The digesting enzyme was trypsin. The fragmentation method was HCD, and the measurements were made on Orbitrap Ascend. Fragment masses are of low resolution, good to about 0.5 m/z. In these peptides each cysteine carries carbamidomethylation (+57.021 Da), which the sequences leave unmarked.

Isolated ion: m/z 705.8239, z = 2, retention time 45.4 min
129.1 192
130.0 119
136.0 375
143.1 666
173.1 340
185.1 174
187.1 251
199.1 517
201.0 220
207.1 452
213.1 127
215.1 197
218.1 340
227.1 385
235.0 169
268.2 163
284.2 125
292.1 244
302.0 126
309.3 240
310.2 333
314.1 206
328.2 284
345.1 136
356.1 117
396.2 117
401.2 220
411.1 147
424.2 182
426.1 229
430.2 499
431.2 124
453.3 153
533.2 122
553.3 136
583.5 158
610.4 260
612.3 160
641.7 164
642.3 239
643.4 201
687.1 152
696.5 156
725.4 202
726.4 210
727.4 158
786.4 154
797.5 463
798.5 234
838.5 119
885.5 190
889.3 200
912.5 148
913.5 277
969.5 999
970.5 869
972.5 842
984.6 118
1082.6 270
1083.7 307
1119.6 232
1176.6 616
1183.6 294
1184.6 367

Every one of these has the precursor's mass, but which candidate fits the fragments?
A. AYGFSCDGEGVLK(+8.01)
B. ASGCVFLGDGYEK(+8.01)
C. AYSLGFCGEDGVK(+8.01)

Choice A, AYGFSCDGEGVLK(+8.01). Per candidate, the matched b and y ions number 11 for A, 1 for B and 4 for C.

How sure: secure
Fragment matches:
mz,ion
136.0,imm. Y
207.1,a(2)
235.0,b(2)
268.2,y(2)
292.1,b(3)
411.1,a(4)
424.2,y(4)
553.3,y(5)
610.4,y(6)
725.4,y(7)
885.5,y(8)
972.5,y(9)
1119.6,y(10)
1176.6,y(11)